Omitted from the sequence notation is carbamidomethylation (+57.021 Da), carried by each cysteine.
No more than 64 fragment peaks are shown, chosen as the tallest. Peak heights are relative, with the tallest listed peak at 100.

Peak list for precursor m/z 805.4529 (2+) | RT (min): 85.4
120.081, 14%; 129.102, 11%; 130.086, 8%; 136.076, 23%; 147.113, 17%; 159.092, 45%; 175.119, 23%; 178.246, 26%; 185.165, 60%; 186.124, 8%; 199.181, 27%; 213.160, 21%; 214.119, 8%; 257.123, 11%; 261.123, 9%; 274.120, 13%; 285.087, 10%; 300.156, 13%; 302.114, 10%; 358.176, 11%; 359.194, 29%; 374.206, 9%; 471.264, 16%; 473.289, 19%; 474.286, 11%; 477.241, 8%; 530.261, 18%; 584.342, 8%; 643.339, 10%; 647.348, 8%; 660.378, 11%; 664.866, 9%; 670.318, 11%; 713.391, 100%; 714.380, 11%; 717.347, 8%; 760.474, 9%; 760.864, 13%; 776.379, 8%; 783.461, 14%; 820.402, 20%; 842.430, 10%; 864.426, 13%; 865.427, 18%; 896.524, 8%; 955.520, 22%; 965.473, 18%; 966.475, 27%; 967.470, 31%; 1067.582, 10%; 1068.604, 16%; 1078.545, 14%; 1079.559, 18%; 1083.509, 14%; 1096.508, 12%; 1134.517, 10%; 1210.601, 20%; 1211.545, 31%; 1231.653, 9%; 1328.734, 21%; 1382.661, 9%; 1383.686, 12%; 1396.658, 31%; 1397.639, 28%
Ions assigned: 147.113 = y1+ +K, 359.194 = y3+ +PD, 530.261 = y5+ +GN, 643.339 = y6+ +I, 714.380 = y7+ +A, 842.430 = y8+ +Q, 955.520 = y9+ +I, 1068.604 = y10+ +I, 1231.653 = y11+ +Y, 1328.734 = y12+ +P, 664.866 = y12++, 713.391 = y13++ +P, 896.524 = b8+, 129.102 = y1-H2O+, 130.086 = y1-NH3+, 358.176 = internal PPY, 374.206 = internal PYI, 471.264 = internal PPYI, 584.342 = internal PPYII, 136.076 = immonium Y
Hits:
* LAPPYIIQAIGNPDK: near certain
PTMs: none | Molecular formula: C75H120N18O21 | Theoretical neutral mass: 1608.8875 Da | Error: +2.3 ppm | Backbone bonds with an ion: 11 of 14 | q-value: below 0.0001 | Precursor neutral mass: 1608.891 Da | Order not shown by the fragments: L1-A2, G11-N12, P13-D14
Another precursor seems to contribute: LVWDEFCTNNLAK [z=2] - 213.160 = b2+, 820.402 = y7+, 967.470 = y8+, 1096.508 = y9+, 1211.545 = y10+

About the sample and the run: This one is from Moorella thermoacetica ATCC 39073. The sample: strain: ATCC 39073. Cleaved with trypsin. The instrument was Orbitrap Fusion Lumos, and the fragmentation method was HCD.